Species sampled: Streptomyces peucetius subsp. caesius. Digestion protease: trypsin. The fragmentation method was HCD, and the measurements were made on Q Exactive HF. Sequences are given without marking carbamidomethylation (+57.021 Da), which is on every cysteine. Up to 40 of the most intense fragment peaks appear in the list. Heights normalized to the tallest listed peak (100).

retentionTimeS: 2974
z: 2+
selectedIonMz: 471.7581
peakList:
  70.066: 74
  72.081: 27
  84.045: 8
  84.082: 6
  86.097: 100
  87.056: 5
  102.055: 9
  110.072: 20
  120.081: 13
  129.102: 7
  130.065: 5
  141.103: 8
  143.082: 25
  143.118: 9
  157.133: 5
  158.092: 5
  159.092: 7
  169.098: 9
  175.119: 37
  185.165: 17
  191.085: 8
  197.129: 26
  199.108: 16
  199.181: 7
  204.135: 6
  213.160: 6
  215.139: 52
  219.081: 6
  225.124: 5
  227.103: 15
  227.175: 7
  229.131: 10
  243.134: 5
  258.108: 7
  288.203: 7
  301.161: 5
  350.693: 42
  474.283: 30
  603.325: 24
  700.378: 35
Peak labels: 175.12 -> y1, 288.20 -> y2, 474.28 -> y3, 603.33 -> y4, 700.38 -> y5, 350.69 -> y5++, 243.13 -> b2, 158.09 -> y1-NH3, 225.12 -> b2-H2O, 102.06 -> a1, 215.14 -> a2, 199.11 -> int(PE-CO), 227.10 -> int(PE), 70.07 -> immonium P, 84.05 -> immonium E-H2O, 86.10 -> immonium L/I, 159.09 -> immonium W
Leading candidate: ELPEWLR
Conf.: 99%
Other candidates: nothing close
Modifications: none | Precursor error: +4.9 ppm | Cleavages seen: 5 of 6 | Measured neutral mass: 941.502 Da | Stretches of unproven order: E1-L2